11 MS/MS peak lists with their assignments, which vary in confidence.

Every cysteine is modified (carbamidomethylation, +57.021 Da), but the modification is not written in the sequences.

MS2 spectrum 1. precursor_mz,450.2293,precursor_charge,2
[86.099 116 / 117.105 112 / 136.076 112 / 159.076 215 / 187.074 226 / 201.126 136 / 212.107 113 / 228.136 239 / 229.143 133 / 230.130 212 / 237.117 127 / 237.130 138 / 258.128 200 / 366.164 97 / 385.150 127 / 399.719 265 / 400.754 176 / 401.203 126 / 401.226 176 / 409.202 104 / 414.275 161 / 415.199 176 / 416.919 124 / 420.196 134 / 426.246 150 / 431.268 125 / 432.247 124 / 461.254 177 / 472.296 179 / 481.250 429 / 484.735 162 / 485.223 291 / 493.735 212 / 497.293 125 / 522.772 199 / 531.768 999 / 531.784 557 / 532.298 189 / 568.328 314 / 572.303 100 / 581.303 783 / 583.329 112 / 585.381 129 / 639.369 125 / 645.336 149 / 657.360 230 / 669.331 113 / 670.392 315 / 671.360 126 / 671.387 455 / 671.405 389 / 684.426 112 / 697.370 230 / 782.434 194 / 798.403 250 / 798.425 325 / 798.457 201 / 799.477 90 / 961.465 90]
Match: unknown

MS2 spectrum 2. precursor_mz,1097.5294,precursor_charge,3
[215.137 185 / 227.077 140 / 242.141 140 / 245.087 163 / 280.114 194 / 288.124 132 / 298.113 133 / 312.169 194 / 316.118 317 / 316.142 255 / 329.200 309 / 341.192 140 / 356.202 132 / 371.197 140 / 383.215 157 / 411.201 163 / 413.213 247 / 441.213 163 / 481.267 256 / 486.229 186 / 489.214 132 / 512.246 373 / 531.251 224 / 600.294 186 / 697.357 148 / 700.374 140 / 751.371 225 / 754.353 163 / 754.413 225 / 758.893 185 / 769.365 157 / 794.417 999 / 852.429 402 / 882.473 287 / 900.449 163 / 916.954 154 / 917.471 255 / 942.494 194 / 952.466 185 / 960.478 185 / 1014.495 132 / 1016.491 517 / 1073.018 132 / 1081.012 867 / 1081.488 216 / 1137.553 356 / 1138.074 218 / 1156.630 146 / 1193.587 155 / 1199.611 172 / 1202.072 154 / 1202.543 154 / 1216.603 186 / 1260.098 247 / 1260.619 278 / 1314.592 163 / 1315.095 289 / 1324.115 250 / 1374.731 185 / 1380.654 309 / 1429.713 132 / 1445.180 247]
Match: no reliable match

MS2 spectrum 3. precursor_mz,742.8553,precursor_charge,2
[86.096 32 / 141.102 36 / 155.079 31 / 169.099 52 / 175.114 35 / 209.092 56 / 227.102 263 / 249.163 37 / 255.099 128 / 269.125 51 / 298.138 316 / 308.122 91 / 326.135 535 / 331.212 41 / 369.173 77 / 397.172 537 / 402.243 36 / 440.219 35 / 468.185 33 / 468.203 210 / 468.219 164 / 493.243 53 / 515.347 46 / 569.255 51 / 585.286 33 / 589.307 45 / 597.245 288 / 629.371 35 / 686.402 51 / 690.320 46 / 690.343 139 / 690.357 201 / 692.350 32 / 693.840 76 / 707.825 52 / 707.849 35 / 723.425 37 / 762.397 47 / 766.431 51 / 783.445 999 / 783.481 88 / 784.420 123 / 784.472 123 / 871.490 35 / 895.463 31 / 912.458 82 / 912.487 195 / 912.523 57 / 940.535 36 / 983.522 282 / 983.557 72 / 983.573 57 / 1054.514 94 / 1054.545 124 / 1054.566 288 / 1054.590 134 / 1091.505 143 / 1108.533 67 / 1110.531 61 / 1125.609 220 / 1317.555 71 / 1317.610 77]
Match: unassigned

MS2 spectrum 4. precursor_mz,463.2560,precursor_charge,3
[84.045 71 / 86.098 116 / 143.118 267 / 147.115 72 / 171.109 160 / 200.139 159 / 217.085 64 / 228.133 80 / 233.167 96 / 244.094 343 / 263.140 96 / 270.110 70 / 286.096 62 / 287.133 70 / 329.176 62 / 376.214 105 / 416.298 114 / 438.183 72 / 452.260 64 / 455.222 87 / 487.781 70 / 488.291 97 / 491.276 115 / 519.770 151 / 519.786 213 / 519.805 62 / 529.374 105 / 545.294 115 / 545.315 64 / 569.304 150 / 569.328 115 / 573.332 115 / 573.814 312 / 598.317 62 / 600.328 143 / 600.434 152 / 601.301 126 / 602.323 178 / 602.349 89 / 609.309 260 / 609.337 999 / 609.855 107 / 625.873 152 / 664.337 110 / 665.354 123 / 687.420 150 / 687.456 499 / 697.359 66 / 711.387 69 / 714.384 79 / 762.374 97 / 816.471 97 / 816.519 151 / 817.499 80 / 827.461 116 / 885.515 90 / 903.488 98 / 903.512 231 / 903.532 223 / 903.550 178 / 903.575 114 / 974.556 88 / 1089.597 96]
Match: none found

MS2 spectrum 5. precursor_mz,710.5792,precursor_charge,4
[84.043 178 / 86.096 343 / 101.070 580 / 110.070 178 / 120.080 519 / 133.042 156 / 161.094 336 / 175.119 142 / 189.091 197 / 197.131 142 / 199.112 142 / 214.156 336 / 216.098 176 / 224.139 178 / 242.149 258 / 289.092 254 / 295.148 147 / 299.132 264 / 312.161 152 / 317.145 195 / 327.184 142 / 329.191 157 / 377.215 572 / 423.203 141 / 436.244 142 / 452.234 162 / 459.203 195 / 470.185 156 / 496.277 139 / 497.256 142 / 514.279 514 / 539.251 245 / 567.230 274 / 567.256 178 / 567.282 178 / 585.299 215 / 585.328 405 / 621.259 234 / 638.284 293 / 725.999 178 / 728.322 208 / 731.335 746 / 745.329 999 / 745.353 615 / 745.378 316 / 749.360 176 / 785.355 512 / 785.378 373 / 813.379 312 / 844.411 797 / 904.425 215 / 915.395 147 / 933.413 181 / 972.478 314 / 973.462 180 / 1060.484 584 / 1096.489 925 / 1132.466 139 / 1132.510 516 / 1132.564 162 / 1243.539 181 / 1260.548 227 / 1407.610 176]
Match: no confident match

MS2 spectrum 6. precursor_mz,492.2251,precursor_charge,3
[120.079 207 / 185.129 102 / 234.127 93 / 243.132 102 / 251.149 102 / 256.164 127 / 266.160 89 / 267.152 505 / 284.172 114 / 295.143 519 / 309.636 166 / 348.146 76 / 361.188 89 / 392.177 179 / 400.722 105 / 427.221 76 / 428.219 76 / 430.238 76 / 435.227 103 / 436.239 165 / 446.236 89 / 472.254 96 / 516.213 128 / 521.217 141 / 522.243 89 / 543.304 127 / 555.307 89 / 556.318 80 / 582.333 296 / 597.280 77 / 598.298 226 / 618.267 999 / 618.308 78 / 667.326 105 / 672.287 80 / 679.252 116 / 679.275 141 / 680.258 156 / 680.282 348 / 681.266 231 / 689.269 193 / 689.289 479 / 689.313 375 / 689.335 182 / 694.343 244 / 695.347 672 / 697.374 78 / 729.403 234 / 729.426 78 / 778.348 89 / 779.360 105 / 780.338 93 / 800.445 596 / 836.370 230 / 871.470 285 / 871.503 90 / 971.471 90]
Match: no confident match

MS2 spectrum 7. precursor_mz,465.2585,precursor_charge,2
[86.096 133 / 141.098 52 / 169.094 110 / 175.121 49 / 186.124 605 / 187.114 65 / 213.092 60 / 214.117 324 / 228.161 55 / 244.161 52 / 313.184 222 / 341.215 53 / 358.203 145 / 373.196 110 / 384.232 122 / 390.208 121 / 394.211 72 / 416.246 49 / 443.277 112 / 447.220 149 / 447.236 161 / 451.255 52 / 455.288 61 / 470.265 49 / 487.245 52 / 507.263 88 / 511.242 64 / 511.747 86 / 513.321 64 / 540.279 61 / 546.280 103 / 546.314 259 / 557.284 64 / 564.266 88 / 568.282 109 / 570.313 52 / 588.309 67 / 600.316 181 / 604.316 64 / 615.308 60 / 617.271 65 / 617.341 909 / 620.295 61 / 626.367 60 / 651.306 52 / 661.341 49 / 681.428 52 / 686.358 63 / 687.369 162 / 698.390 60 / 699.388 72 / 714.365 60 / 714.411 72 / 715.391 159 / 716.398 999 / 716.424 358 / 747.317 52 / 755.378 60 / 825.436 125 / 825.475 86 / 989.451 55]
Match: NVVAVGTGGR
Assignment confidence: likely
Assigned peaks:
  175.12 y1
  390.21 y4
  447.24 y5
  617.34 y7
  716.40 y8
  214.12 b2
  313.18 b3
  698.39 b8
  600.32 y7-NH3
  699.39 y8-NH3
  186.12 a2

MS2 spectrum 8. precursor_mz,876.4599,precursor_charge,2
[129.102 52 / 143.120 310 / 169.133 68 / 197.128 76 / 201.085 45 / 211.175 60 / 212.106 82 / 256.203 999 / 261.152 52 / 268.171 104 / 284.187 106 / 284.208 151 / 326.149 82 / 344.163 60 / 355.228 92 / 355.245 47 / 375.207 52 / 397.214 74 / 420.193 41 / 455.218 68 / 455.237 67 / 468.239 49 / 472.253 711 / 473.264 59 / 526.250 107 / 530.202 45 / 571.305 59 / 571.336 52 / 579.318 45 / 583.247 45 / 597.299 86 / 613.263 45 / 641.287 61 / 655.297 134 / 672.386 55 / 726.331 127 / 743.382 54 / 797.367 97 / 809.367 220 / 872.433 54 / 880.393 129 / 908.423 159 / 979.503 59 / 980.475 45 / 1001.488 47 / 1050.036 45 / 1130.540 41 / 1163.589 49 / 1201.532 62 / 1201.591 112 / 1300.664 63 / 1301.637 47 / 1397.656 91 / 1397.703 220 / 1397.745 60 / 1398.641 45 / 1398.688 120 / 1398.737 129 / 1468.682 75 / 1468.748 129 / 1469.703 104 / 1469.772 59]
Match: not identified

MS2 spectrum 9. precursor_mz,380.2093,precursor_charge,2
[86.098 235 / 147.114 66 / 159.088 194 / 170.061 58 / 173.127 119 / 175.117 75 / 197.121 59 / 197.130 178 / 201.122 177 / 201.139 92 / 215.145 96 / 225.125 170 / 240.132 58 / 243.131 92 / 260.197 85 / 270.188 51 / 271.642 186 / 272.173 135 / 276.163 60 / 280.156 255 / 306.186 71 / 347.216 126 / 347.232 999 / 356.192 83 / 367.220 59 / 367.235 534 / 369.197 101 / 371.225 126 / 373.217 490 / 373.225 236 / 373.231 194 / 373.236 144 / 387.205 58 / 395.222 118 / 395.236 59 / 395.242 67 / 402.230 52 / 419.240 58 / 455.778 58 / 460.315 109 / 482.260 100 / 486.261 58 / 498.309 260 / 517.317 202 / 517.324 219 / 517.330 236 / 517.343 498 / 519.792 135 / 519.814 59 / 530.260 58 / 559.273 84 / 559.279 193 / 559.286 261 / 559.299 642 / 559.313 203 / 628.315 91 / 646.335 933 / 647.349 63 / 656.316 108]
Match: unassigned

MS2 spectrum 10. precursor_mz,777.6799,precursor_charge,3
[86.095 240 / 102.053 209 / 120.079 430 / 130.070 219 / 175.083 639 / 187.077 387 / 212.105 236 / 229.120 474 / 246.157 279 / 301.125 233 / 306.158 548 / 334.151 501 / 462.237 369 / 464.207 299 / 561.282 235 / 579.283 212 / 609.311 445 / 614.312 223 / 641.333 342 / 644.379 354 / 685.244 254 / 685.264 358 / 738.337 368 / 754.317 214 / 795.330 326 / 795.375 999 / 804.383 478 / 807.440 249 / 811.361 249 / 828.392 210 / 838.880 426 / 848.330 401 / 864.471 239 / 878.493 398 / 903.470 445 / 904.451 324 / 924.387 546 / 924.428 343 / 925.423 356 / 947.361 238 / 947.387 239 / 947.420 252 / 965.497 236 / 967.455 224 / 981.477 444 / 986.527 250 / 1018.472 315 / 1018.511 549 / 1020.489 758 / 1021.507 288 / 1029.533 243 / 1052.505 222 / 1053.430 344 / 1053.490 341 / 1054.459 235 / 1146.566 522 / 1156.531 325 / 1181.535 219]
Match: unidentified

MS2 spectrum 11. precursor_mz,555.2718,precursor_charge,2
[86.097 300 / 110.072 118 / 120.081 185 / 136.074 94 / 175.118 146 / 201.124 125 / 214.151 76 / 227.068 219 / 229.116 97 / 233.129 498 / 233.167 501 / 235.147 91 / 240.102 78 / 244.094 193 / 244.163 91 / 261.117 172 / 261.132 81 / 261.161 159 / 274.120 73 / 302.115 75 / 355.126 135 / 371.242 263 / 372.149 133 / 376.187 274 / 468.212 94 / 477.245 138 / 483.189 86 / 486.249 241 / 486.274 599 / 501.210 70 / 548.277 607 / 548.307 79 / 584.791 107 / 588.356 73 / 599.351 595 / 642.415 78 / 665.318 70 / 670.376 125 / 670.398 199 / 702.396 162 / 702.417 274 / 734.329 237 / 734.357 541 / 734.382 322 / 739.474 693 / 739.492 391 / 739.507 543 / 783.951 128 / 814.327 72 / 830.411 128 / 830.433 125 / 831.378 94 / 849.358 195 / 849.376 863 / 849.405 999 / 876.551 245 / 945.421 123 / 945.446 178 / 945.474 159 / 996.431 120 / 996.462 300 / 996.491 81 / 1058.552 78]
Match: LFDWANTSR
Assignment confidence: very likely
Theoretical neutral mass: 1108.5302 Da
Assigned peaks:
  175.12 y1
  477.25 y4
  548.28 y5
  734.36 y6
  849.38 y7
  996.46 y8
  261.16 b2
  376.19 b3
  831.38 b7-NH3
  233.17 a2
  86.10 immonium L/I
  120.08 immonium F

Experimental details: Sample origin: Homo sapiens. Digestion protease: trypsin. Instrument | TripleTOF 5600.